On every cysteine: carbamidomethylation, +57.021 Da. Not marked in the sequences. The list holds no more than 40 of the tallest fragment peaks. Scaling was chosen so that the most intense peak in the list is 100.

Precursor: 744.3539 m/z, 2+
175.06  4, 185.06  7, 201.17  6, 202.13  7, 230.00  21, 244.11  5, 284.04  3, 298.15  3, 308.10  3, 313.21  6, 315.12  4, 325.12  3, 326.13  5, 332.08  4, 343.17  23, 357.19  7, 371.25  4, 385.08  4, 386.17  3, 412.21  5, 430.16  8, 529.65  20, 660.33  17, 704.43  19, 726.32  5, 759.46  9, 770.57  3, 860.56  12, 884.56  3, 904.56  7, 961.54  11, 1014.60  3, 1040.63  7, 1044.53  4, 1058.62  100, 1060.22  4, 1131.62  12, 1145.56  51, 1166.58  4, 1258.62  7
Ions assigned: {"185.06": "y1", "202.13": "a2", "230.00": "b2", "313.21": "y3", "315.12": "a3", "325.12": "b3-H2O", "326.13": "b3-NH3", "343.17": "b3", "371.25": "y7-H2O++", "412.21": "b4-H2O", "430.16": "b4", "660.33": "y6", "759.46": "y7", "860.56": "y8", "961.54": "y9", "1040.63": "y10-H2O", "1058.62": "y10", "1145.56": "y11", "1258.62": "y12"}
Possible identities:
  NDLSPTTVMSEGAR[+10.0083], probability 99%
Modified residues: a heavy SILAC label on R14
Chemical formula: C53[13C]6H100N14[15N]4O24S
Precursor mass error: -1.9 ppm
Backbone bonds with an ion: 9 of 13
Protein: Flavin reductase (NADPH) (BLVRB, P30043)
Residues: 79-92
Observed mass: 1486.693 Da

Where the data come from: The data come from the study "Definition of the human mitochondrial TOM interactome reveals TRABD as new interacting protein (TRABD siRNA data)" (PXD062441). The material is from Homo sapiens. The study maps the human mitochondrial TOM complex interactome and identifies TRABD as a new interactor. In this dataset, HEK293 cells were treated with TRABD siRNA or non-targeting siRNA, SILAC labelled, and lysates were mixed to measure the effect of TRABD knockdown on the cellular proteome, in four biological replicates with a label switch. Sample details: strain: HEK293 Flp-In T-REx; material: whole cell lysate; medium: SILAC DMEM high glucose with 10% dialyzed FBS; time: 72 h after siRNA transfection; silac mix: TRABD siRNA versus non-targeting siRNA. Enzymatic digestion was performed using trypsin. Spectra were recorded on Orbitrap Ascend using HCD fragmentation. Fragment m/z values are accurate only to about 0.5.